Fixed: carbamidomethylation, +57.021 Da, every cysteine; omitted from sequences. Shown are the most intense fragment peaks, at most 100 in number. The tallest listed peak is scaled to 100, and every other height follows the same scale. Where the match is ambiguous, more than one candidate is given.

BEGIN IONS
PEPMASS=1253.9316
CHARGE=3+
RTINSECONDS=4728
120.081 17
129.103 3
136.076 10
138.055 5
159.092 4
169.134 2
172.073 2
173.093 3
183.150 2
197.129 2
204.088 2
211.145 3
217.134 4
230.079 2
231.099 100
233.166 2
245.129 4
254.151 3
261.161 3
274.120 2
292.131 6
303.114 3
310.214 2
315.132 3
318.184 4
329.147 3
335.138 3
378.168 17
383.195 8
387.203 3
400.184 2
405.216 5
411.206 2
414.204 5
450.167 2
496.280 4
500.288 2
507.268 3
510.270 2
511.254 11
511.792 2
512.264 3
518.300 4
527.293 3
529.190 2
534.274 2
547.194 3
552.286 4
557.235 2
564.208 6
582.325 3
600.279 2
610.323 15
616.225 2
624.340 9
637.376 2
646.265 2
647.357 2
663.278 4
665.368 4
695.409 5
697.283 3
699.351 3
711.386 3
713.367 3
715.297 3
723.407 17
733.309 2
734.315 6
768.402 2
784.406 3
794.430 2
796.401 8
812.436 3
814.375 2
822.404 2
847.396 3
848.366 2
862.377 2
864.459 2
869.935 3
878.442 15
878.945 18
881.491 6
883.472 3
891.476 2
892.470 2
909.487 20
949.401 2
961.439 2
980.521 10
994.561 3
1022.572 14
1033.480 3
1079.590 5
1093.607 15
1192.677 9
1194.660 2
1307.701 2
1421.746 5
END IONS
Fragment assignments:
  231.099 y2
  378.168 y3
  211.145 b2
  310.214 b3
  496.280 b5
  624.340 b6
  723.407 b7
  909.487 b8
  1022.572 b9
  1093.607 b10
  1192.677 b11
  1421.746 b13
  891.476 b8-H2O
  183.150 a2
  695.409 a7
  881.491 a8
  169.134 int PV-CO
  172.073 int NG
  197.129 int PV
  217.134 int FP-CO
  230.079 int ND
  233.166 int FL-CO
  245.129 int FP
  254.151 int PVG
  261.161 int FL
  274.120 int FSG-H2O
  292.131 int FSG
  303.114 int NGM
  315.132 int GEQ
  318.184 int GFL
  329.147 int VND
  335.138 int YNG
  383.195 int PVGE
  400.184 int AVND
  405.216 int SGFL
  414.204 int VGEQ
  450.167 int DYNG
  511.254 int PVGEQ
  610.323 int PVGEQV
  120.081 immonium F
  136.076 immonium Y
  159.092 immonium W
Candidate peptides:
#1 LPVGEQVWLAVNDYNGMVGTEGSDSVFSGFLLFPD	probable, 90%
PTMs: none; Elemental formula: C172H251N39O54S; Calculated monoisotopic mass: 3758.7814 Da; Error: -2.2 ppm; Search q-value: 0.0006; Protein match: Complement C1q subcomponent subunit C (C1QC, A0A6P9FJZ0); Residues: 211-245; Protein's organism: Zalophus californianus; Precursor neutral mass: 3758.773 Da; Order taken from the database: L1-P2, G4-E5, N12-D13, Y14-L32, P34-D35

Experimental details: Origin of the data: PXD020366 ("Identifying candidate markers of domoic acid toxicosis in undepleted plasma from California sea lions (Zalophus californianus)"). Organism of origin: Zalophus californianus. Experimental condition: material: plasma, undepleted. Enzymatic digestion was performed using trypsin. Recorded on Orbitrap Fusion Lumos.